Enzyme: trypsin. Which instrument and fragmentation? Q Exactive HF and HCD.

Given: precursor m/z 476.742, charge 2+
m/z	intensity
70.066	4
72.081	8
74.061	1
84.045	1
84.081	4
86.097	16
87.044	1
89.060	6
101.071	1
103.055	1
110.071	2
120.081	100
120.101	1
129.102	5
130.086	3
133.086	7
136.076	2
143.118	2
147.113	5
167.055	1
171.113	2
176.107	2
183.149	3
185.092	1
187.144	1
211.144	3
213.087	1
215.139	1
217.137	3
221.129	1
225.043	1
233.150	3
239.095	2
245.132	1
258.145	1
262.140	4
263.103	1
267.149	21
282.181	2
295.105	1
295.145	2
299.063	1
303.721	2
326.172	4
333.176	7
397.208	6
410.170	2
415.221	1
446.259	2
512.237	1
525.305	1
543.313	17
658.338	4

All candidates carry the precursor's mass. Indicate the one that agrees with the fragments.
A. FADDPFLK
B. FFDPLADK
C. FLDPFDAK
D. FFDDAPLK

FFDPLADK, candidate B. The b and y ions that match come to 1 for A, 8 for B, 2 for C and 5 for D.

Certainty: near certain
Fragment annotation: 70.066 is imm. P, 84.081 is imm. K-NH3, 86.097 is imm. L/I, 120.081 is imm. F, 129.102 is y1-H2O, 130.086 is y1-NH3, 147.113 is y1, 183.149 is internal-PL-CO, 185.092 is internal-DP-CO, 211.144 is internal-PL, 213.087 is internal-DP, 262.140 is y2, 263.103 is internal-FD, 267.149 is a2, 282.181 is internal-PLA, 295.145 is b2, 326.172 is internal-DPL, 333.176 is y3, 397.208 is internal-DPLA, 410.170 is b3, 446.259 is y4, 525.305 is y5-H2O, 543.313 is y5, 658.338 is y6